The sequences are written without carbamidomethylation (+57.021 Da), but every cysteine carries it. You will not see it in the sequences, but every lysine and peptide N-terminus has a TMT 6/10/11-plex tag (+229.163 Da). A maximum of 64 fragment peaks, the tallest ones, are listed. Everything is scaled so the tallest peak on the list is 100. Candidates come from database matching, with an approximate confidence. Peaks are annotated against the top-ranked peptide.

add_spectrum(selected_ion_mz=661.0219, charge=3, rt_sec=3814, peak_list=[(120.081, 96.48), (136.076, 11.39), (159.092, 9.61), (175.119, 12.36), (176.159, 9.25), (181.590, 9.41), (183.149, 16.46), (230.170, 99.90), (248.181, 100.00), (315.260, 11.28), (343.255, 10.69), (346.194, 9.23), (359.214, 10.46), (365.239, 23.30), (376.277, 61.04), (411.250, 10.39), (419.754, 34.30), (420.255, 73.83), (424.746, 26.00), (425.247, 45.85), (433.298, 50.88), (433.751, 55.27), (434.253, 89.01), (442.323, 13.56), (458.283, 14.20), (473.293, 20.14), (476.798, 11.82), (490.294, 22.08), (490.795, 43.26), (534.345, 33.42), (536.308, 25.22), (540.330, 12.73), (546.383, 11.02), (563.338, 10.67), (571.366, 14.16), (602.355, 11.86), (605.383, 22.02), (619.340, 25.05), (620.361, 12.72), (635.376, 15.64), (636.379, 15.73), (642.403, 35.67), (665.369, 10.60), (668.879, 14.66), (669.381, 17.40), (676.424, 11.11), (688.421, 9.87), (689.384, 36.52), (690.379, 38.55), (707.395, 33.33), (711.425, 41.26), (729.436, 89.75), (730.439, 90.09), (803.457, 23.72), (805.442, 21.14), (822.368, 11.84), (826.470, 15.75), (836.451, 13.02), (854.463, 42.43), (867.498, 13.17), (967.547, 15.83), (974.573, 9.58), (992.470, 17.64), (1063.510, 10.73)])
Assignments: y1 at 376.277 | y2 at 433.298 | y3 at 534.345 | y4 at 605.383 | b3 at 473.293 | b4 at 620.361 | b5 at 707.395 | b6 at 854.463 | b7 at 967.547 | y5-CH4SO at 688.421 | b4-H2O at 602.355 | b5-H2O at 689.384 | b6-H2O at 836.451 | a6 at 826.470 | immonium F at 120.081 | intact tag at 230.170
Ranking:
  GSVFSFLFDM[Oxidation]ATGK - 99%
Chemical formula: C86[13C]8H143N17[15N]2O25S
Theoretical neutral mass: 1980.0432 Da
Precursor error: +0.3 ppm
Share of listed intensity explained: 31%
Taxon: Rattus norvegicus
Stretches of unproven order: G1-V3, F8-M10

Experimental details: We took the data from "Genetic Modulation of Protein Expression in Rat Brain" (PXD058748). The biological material was derived from Rattus norvegicus. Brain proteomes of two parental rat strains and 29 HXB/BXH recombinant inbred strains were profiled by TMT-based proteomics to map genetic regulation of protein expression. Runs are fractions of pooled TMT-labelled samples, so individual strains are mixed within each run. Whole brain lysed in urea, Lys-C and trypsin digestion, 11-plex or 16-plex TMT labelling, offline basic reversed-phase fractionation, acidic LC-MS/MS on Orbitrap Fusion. The sample: material: whole brain. Enzyme: trypsin. Instrument used: Orbitrap Fusion. Fragmentation used: HCD.